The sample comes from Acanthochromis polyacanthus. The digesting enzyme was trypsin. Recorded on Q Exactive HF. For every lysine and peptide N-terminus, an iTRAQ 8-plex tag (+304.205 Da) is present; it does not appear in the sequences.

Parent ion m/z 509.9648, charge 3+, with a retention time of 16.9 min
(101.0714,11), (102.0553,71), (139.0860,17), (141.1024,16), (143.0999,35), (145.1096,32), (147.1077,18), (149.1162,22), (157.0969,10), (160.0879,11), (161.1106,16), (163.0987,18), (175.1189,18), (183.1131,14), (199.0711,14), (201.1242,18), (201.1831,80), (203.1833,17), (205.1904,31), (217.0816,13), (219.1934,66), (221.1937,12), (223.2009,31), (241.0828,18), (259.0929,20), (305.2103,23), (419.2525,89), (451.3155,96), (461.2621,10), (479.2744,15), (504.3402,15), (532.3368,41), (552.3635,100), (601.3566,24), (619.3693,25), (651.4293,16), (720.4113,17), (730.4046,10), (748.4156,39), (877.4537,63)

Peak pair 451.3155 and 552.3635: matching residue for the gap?
The spacing comes out at 101.0480. That corresponds to threonine (T), residue mass 101.0477.

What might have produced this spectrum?
NLSEEVTK - high

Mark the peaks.
102.0553 [imm. E] | 183.1131 [LS-H2O internal] | 199.0711 [SE-H2O internal] | 201.1242 [LS internal] | 217.0816 [SE internal] | 241.0828 [EE-H2O internal] | 259.0929 [EE internal] | 305.2103 [cleaved tag] | 419.2525 [b1] | 451.3155 [y1] | 504.3402 [a2] | 532.3368 [b2] | 552.3635 [y2] | 601.3566 [b3-H2O] | 619.3693 [b3] | 651.4293 [y3] | 720.4113 [a4] | 730.4046 [b4-H2O] | 748.4156 [b4] | 877.4537 [b5]

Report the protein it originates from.
ATP synthase-coupling factor 6, mitochondrial (A0A3Q1G577), residues 72 to 79.

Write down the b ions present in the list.
b1, b2, b3, b4 and b5.

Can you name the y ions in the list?
y1, y2 and y3.

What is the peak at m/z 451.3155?
Identity of m/z 451.3155: y1 - the last residue (K), charge 1+.